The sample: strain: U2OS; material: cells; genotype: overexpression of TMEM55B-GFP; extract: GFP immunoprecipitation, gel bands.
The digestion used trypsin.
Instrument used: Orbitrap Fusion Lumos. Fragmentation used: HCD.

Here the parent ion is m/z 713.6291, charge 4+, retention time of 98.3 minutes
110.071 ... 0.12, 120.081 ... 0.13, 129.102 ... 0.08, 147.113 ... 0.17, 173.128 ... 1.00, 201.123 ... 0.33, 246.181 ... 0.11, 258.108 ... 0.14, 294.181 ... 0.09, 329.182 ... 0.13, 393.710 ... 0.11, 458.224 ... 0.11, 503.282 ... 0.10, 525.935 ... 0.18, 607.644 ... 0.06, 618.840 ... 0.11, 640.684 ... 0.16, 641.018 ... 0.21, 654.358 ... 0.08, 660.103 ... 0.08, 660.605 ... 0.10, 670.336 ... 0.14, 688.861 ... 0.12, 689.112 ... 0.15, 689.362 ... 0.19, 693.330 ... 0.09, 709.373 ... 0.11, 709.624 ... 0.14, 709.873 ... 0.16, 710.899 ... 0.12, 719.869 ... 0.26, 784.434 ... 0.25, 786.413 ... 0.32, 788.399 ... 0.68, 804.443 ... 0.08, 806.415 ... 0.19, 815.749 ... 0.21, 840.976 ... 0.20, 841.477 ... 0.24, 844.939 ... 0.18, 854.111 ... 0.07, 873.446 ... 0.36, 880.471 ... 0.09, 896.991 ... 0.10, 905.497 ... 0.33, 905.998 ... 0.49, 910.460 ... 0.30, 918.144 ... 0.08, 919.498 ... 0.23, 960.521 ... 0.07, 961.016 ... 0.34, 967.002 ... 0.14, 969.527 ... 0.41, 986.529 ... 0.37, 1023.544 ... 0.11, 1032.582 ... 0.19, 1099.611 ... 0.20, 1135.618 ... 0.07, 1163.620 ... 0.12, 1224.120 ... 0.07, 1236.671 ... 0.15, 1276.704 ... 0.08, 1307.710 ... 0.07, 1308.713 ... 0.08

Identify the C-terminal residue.
Residue: lysine (K).

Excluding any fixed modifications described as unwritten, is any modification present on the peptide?
No.

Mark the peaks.
imm. H (110.071), imm. F (120.081), y1-18 (129.102), y1 (147.113), y2 (294.181), y12(3+) (525.935), y21(4+) (660.103), y10(2+) (670.336), y22(4+) (688.861), y22(4+) 13C (689.112), y22(4+) 13C2 (689.362), b6 (693.330), parent-17(4+) (709.373), parent-17(4+) 13C (709.624), parent-17(4+) 13C2 (709.873), y11(2+) (719.869), y12(2+) (788.399), b7 (806.415), b20(3+) (815.749), y13(2+) (844.939), y14(2+) (910.460), y22(3+) (918.144), b8 (919.498), y15(2+) (967.002), y16(2+) (1023.544), b9 (1032.582), b10 (1163.620), b11 (1276.704)

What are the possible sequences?
VDNNHLLLLMIHVFRENEEQLFK, 99%